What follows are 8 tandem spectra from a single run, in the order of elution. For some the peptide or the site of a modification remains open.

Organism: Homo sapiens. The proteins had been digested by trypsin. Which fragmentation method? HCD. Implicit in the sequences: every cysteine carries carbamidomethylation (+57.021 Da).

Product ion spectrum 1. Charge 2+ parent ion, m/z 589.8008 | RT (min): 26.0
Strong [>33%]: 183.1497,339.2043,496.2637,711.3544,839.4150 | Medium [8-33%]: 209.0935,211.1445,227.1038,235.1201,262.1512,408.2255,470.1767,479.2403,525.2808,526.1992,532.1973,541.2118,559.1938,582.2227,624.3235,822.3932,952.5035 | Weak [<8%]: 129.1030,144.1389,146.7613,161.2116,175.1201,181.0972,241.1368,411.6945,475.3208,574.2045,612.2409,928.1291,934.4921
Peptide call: [+42.0106]-SPLQSQPHSR (confidence 99%)
Peak annotations:
175.1201	y1
183.1497	int(PL-CO)
209.0935	b2-H2O
211.1445	int(PL)
227.1038	b2
235.1201	int(PH)
262.1512	y2
339.2043	int(PLQ)
411.6945	y7-NH3++
479.2403	y4-NH3
496.2637	y4
525.2808	y9++
624.3235	y5
711.3544	y6
822.3932	y7-NH3
839.4150	y7
934.4921	y8-H2O
952.5035	y8

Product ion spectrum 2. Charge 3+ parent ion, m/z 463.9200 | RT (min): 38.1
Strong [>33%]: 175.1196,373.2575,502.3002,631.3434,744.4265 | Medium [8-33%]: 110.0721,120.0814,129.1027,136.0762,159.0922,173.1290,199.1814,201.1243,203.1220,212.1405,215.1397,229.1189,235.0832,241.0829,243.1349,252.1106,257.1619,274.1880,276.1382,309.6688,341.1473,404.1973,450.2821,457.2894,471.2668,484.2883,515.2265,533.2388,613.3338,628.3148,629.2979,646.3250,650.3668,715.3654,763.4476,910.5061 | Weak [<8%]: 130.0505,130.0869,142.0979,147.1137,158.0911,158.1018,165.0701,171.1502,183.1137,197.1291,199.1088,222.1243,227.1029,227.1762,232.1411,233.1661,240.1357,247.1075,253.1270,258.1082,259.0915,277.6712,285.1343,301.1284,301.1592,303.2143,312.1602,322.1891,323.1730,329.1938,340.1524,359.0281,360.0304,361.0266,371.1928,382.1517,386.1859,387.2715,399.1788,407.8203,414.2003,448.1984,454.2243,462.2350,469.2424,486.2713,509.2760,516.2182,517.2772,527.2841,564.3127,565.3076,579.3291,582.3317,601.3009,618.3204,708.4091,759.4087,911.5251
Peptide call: M[+15.9949]KQEILEEVVR (confidence 99%)
Peak annotations:
158.0911	y1-NH3
175.1196	y1
199.1814	int(IL-CO)
201.1243	int(EV-CO)
212.1405	b2-CH4SO
215.1397	int(EI-CO)
227.1762	int(IL)
229.1189	int(EV)
241.0829	int(EE-H2O)
243.1349	int(EI)
257.1619	y2-NH3
258.1082	int(QE)
259.0915	int(EE)
274.1880	y2
276.1382	b2
371.1928	int(QEI)
373.2575	y3
386.1859	b3-H2O
404.1973	b3
469.2424	b4-CH4SO
484.2883	y4-H2O
502.3002	y4
515.2265	b4-H2O
516.2182	b4-NH3
533.2388	b4
613.3338	y5-H2O
628.3148	b5-H2O
629.2979	b5-NH3
631.3434	y5
646.3250	b5
744.4265	y6
759.4087	b6

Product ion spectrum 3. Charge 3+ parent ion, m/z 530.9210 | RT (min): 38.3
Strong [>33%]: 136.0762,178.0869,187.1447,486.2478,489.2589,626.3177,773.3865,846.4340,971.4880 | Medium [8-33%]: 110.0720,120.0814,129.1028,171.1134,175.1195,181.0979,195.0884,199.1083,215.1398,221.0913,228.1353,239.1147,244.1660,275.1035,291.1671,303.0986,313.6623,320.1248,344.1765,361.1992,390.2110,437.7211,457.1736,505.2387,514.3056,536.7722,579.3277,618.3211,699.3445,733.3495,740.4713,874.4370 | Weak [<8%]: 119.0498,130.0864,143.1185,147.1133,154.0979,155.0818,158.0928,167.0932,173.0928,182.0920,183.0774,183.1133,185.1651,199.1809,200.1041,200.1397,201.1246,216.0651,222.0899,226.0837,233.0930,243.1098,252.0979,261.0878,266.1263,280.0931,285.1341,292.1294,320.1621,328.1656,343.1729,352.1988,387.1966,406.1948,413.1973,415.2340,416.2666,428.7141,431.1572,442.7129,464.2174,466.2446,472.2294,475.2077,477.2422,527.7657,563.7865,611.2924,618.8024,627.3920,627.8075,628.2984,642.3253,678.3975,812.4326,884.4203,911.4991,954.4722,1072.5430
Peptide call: [+42.0106]-YNQATPTFHQWR (confidence 99%)
Peak annotations:
110.0720	immonium H
120.0814	immonium F
136.0762	immonium Y
155.0818	int(AT-H2O)
158.0928	y1-NH3
171.1134	int(TP-CO)
173.0928	int(AT)
175.1195	y1
178.0869	a1
181.0979	int(TP-H2O)
199.1083	int(TP)
200.1041	int(QA)
243.1098	int(NQ)
266.1263	int(HQ)
285.1341	int(FH)
292.1294	a2
303.0986	b2-NH3
313.6623	y4++
320.1248	b2
344.1765	y2-NH3
361.1992	y2
387.1966	y5++
413.1973	int(FHQ)
428.7141	y6-H2O++
431.1572	b3-NH3
437.7211	y6++
472.2294	y3-NH3
477.2422	y7-H2O++
486.2478	y7++
489.2589	y3
527.7657	y8-H2O++
536.7722	y8++
611.2924	int(PTFHQ)
626.3177	y4
627.8075	y10-NH3++
773.3865	y5
874.4370	y6
971.4880	y7
1072.5430	y8

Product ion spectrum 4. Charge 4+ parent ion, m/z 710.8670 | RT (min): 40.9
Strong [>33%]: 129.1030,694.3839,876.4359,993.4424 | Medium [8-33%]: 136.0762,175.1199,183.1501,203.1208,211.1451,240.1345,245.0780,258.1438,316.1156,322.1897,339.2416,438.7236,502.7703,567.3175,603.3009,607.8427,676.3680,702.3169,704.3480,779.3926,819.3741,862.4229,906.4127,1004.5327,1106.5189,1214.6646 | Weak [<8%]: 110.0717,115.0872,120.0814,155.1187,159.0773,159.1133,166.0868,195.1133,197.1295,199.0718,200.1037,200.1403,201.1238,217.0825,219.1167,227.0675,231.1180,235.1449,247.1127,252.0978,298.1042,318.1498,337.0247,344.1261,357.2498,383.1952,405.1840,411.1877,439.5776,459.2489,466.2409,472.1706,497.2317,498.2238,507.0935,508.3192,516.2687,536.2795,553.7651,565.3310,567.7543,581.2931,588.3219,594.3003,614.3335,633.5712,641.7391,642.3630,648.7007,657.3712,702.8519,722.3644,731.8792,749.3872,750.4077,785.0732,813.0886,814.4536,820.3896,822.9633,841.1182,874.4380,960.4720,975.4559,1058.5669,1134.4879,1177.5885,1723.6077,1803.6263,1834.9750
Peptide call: ASVM[+15.9949]VYDDTSKKWVPIKPGQQGFSR (confidence 99%)
Peak annotations:
120.0814	immonium F
136.0762	immonium Y
159.0773	b2
175.1199	y1
240.1345	b3-H2O
258.1438	b3
339.2416	int(PIK)
405.1840	b4
438.7236	y8++
466.2409	y4
502.7703	y9++
594.3003	y5
607.8427	y11++
648.7007	y17+++
657.3712	y12++
704.3480	y6-H2O
722.3644	y6
750.4077	y13++
779.3926	y7
814.4536	y14++
862.4229	b15++
876.4359	y8
1004.5327	y9
1214.6646	y11

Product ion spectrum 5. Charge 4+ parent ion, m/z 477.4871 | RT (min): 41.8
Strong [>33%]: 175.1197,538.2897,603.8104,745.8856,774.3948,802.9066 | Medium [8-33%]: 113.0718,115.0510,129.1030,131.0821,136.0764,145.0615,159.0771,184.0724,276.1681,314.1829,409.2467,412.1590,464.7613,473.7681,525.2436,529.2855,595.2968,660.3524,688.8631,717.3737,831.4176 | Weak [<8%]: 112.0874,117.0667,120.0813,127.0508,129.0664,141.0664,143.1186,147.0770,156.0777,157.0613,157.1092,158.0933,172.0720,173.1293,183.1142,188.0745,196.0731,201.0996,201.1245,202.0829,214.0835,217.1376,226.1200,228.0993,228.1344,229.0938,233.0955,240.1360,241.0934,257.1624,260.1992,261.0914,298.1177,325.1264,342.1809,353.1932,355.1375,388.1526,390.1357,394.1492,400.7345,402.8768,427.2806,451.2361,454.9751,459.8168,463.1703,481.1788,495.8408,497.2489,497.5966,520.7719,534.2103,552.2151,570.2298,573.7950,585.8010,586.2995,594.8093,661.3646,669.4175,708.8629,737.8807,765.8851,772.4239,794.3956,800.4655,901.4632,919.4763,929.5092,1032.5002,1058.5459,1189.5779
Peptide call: ASSGGGGGGLMEEMNKLLAK (confidence 90%)
Peak annotations:
115.0510	int(GG)
117.0667	int(SG-CO)
127.0508	int(SG-H2O)
129.1030	y1-H2O
131.0821	a2
141.0664	b2-H2O
145.0615	int(SG)
159.0771	b2
172.0720	int(GGG)
184.0724	int(SGG-H2O)
201.1245	y2-NH3
202.0829	int(SGG)
228.0993	b3-H2O
228.1344	int(GGL)
229.0938	int(GGGG)
400.7345	y7-NH3++
402.8768	y10+++
409.2467	y7++
464.7613	y8-H2O++
473.7681	y8++
497.5966	y14+++
529.2855	y9-H2O++
538.2897	y9++
570.2298	b9-H2O
594.8093	y10-H2O++
595.2968	y10-NH3++
603.8104	y10++
660.3524	y11++
669.4175	y6-NH3
688.8631	y12++
708.8629	y13-NH3++
717.3737	y13++
745.8856	y14++
765.8851	y15-NH3++
774.3948	y15++
794.3956	y16-NH3++
800.4655	y7-NH3
802.9066	y16++
831.4176	y17++
929.5092	y8-NH3
1058.5459	y9-NH3
1189.5779	y10-NH3

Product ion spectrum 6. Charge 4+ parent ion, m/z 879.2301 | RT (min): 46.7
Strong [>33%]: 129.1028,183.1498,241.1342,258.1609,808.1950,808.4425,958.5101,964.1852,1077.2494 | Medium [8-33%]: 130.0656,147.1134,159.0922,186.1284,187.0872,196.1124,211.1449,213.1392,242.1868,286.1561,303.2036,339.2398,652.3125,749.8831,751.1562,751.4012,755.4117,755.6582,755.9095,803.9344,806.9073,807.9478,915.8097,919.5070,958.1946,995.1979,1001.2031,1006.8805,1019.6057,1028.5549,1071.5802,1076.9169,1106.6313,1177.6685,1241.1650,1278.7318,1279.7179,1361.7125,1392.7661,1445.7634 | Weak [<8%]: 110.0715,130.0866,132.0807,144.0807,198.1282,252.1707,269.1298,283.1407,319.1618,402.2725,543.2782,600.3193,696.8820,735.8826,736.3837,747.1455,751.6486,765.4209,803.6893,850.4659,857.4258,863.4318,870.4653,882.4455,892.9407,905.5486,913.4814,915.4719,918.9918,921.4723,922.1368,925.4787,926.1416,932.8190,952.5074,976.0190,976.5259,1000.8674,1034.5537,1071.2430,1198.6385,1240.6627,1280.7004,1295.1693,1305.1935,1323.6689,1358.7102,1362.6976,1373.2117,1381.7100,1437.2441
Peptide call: WVPIKPGQQGFSRINIYHNTASNTFRVVGVK (confidence 99%)
Peak annotations:
110.0715	immonium H
129.1028	y1-H2O
130.0866	y1-NH3
147.1134	y1
159.0922	immonium W
258.1609	a2
283.1407	int(PGQ)
286.1561	b2
303.2036	y3
339.2398	int(PIK)
402.2725	y4
696.8820	y13++
765.4209	y14++
807.9478	y29++++
808.1950	y29++++ isotope
808.4425	y21+++
870.4653	b23+++
905.5486	y8
964.1852	y26+++
1006.8805	y27+++
1019.6057	y9
1071.2430	b28+++
1071.5802	b28+++ isotope
1076.9169	y29+++
1077.2494	y29+++ isotope
1106.6313	y10
1177.6685	y11
1240.6627	y22++
1241.1650	y22++ isotope
1278.7318	y12
1305.1935	b23++
1392.7661	y13
1437.2441	y26-NH3++
1445.7634	y26++

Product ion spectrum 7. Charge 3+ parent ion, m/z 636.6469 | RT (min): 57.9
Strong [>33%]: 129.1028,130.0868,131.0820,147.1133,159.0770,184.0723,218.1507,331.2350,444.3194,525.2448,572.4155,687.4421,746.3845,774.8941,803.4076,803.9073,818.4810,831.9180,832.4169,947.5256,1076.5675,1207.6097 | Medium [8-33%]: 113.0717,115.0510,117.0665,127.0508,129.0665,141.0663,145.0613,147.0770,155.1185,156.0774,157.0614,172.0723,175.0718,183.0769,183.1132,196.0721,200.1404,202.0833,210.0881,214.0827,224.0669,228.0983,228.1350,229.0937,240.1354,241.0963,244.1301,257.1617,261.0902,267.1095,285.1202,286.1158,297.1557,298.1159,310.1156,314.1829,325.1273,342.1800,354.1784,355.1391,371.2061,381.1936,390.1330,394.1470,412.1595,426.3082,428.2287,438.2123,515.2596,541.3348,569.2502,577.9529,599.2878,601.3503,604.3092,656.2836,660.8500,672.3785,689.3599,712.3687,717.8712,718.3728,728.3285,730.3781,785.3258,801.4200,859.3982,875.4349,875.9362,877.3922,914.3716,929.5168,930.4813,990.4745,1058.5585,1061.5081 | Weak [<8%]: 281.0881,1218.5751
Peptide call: ASSGGGGGGLMEEMN[+0.9840]KLLAK (confidence 99%)
Peak annotations:
115.0510	int(GG)
117.0665	int(SG-CO)
127.0508	int(SG-H2O)
129.1028	y1-H2O
130.0868	y1-NH3
131.0820	a2
141.0663	b2-H2O
145.0613	int(SG)
147.0770	int(SS-CO)
147.1133	y1
157.0614	int(SS-H2O)
159.0770	b2
172.0723	int(GGG)
175.0718	int(SS)
184.0723	int(SGG-H2O)
200.1404	y2-H2O
202.0833	int(SGG)
218.1507	y2
228.0983	b3-H2O
228.1350	int(GGL)
229.0937	int(GGGG)
244.1301	int(N[+0.9840]K)
261.0902	int(ME)
285.1202	b4-H2O
331.2350	y3
390.1330	int(MEE)
426.3082	y4-H2O
444.3194	y4
572.4155	y5
604.3092	y10++
660.8500	y11++
687.4421	y6
689.3599	y12++
717.8712	y13++
718.3728	y13++ isotope
746.3845	y14++
774.8941	y15++
803.4076	y16++
803.9073	y16++ isotope
818.4810	y7
831.9180	y17++
832.4169	y17++ isotope
875.4349	y18++
875.9362	y18++ isotope
929.5168	y8-H2O
947.5256	y8
1058.5585	y9-H2O
1076.5675	y9
1207.6097	y10

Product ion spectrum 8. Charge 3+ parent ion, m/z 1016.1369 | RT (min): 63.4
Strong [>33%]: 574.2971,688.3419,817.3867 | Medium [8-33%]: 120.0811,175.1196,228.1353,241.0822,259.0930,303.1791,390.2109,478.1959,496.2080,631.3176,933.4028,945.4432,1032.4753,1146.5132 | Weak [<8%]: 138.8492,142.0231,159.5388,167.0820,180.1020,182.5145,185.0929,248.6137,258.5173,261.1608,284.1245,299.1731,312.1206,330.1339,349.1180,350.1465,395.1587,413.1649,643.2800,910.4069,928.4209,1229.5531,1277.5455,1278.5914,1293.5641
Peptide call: EEATTFSNAMLFALNIM[+15.9949]NSQEGGPSSQR (confidence 60%) / EEATTFSNAM[+15.9949]LFALNIMNSQEGGPSSQR (confidence 25%)
The site of the modification is ambiguous.
Peak annotations (top candidate):
120.0811	immonium F
167.0820	int(PS-H2O)
175.1196	y1
185.0929	int(PS)
228.1353	int(LN)
241.0822	b2-H2O
259.0930	b2
261.1608	int(LF)
299.1731	int(ALN)
303.1791	y2
312.1206	b3-H2O
330.1339	b3
349.1180	int(M[+15.9949]NS)
390.2109	y3
413.1649	b4-H2O
574.2971	y5
631.3176	y6
688.3419	y7
817.3867	y8
928.4209	y9-NH3
933.4028	b9-H2O
945.4432	y9
1032.4753	y10
1146.5132	y11
1229.5531	y12-CH4SO
1293.5641	y12